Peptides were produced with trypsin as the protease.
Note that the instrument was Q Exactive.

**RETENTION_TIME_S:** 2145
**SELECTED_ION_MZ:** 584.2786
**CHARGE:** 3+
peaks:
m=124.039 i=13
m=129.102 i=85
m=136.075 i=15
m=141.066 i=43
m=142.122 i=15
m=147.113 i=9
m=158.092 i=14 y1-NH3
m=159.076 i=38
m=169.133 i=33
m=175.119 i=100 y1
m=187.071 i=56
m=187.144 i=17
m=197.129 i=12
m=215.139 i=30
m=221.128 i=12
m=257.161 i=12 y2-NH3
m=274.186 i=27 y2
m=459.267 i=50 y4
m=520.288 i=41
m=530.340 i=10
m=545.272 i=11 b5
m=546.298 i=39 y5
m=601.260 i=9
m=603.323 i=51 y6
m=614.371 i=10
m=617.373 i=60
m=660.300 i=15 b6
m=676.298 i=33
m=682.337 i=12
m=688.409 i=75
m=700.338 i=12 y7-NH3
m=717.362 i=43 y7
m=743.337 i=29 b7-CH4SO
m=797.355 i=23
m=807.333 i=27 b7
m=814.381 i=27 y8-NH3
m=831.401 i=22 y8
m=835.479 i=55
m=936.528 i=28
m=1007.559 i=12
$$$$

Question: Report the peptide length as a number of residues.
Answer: A total of 16 residues.

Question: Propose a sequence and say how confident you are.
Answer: KGEMVDM[Oxidation]INNGSGQVR (confidence 0.90); or KGEM[Oxidation]VDMINNGSGQVR (confidence 0.10)
The peaks do not settle the modification site.

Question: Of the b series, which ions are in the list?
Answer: b5, b6 and b7.

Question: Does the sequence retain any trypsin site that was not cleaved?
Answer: 1 altogether: after K1.